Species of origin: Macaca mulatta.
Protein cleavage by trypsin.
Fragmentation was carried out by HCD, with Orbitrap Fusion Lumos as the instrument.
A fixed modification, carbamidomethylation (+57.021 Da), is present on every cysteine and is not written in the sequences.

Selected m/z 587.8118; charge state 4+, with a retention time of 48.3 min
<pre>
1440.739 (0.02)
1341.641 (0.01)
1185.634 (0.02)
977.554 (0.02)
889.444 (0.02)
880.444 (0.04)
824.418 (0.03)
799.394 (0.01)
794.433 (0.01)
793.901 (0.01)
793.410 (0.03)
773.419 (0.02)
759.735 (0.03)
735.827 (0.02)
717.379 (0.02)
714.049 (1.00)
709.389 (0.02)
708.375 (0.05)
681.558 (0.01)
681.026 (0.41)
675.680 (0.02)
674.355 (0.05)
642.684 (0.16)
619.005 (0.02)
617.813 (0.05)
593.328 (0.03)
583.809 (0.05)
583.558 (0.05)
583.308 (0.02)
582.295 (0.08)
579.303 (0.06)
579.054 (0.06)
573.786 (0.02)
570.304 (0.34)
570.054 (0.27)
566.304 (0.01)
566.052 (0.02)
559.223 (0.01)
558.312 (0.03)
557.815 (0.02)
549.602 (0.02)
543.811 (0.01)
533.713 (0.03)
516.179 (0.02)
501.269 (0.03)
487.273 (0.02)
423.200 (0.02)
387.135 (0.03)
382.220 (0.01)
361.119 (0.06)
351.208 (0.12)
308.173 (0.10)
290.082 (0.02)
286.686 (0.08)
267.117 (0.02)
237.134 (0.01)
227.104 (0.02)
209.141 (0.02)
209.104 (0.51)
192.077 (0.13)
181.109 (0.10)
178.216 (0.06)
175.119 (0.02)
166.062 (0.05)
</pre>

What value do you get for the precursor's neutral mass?
It comes to 2347.218 Da, via (m/z − 1.00728) × 4.

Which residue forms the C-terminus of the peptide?
R, arginine.

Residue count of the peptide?
Residue count: 20.

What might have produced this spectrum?
AHVDALRTHLAPYSDELRQR
Certainty: very high
Alternatives: none close

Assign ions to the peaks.
175.12 [y1], 286.69 [y4(2+)], 351.21 [y5(2+)], 582.30 [y9(2+)], 617.81 [y10(2+)], 674.36 [y11(2+)], 793.41 [y13(2+)], 619.01 [y15(3+)], 642.68 [y16(3+)], 681.03 [y17(3+)], 714.05 [y18(3+)], 759.74 [y19(3+)], 570.05 [y19(4+)], 209.10 [b2], 308.17 [b3], 423.20 [b4], 501.27 [b9(2+)], 557.82 [b10(2+)], 593.33 [b11(2+)], 824.42 [b15(2+)], 573.79 [y9-NH3(2+)], 181.11 [a2], 583.31 [parent-H2O(4+)], 583.56 [parent-NH3(4+)], 209.14 [int(HV-CO)], 237.13 [int(HV)], 558.31 [b10(2+) 13C], 570.30 [y19(4+) 13C], 583.81 [parent-NH3(4+) 13C]